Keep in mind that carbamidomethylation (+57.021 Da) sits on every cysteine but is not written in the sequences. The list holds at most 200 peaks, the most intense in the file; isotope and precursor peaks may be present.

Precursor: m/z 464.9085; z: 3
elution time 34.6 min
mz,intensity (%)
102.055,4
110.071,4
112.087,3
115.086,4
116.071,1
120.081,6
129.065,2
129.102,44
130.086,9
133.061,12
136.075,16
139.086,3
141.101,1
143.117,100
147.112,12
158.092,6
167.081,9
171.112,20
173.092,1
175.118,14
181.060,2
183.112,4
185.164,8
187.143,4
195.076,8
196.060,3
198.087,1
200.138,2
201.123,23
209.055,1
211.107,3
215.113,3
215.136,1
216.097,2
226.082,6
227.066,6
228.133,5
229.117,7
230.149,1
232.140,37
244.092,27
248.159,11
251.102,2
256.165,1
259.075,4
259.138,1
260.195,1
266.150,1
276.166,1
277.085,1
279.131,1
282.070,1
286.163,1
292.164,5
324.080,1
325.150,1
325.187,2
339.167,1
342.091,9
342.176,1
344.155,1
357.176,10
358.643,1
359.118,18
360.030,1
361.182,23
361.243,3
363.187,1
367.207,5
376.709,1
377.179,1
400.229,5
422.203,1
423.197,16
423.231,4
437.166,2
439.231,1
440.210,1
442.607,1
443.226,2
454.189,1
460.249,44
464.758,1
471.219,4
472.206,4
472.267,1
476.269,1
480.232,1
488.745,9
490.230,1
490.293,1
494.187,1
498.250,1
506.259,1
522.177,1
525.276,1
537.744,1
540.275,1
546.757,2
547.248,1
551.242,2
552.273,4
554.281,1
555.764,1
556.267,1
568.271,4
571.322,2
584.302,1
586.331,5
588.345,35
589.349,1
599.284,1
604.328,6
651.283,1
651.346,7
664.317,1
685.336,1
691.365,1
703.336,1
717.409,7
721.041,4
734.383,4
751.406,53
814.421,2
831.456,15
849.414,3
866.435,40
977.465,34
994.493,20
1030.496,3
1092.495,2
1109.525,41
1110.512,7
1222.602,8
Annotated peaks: 102.055 Imm-E, 112.087 Imm-R-NH3, 136.075 Imm-Y, 143.117 a2, 158.092 y1-NH3, 171.112 b2, 175.118 y1, 201.123 internal ID-CO, 215.113 y2-NH3, 216.097 internal DQ-CO, 229.117 internal ID, 232.140 y2, 244.092 internal DQ, 286.163 y5-NH3^2, 292.164 internal YK, 344.155 y3-NH3, 357.176 internal IDQ, 359.118 internal DQD, 361.182 y3, 443.226 y4-NH3, 460.249 y4, 488.745 y8-H2O^2, 506.259 internal DYKV, 522.177 internal DQDY, 571.322 y5-NH3, 588.345 y5, 589.349 y5 M+1, 734.383 y6-NH3, 751.406 y6, 849.414 y7-NH3, 866.435 y7, 977.465 y8-NH3, 994.493 y8, 1092.495 y9-NH3, 1109.525 y9, 1222.602 y10
First choice: AVIDQDYKVEGR (firm)
Molecular formula: C60H97N17O21 | Precursor mass error: -0.6 ppm | Matched intensity: 64% | Cleavages seen: 10 of 11 | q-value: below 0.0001 | From protein: Small ribosomal subunit protein uS13 (rpsM, A0AA87NNQ0) | Residues: 57-68 | Precursor neutral mass: 1391.704 Da | Order not shown by the fragments: A1-V2
Likely co-fragmented peptide: PNLNEITK, charge 2, m/z 464.76; its peaks: 147.112 y1, 248.159 y2, 325.187 b3, 361.243 y3, 439.231 b4, 568.271 b5, 604.328 y5, 717.409 y6, 831.456 y7

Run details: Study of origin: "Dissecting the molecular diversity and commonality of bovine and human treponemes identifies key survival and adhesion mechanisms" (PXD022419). The sample: material: cell pellet. The protease used was trypsin. MS used: Q Exactive.